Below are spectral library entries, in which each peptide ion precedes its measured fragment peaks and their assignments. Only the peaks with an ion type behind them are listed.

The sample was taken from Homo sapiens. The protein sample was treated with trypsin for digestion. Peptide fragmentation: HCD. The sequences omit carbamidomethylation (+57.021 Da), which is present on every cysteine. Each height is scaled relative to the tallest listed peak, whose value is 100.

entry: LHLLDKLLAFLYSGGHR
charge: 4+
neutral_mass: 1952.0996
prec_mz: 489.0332
mz_array: [110.072, 120.081, 136.076, 175.120, 223.155, 251.151, 332.197, 364.235, 369.200, 426.222, 513.254, 592.344, 676.318, 720.439, 789.403]
intensity_array: [9, 29, 80, 19, 10, 53, 5, 20, 12, 39, 100, 10, 41, 10, 5]
ion: ["imm(H)", "imm(F)", "imm(Y)", "y_1", "a_2", "b_2", "internal LAF", "b_3", "y_3", "y_4", "y_5", "b_5", "y_6", "b_6", "y_7"]
Confidence: very high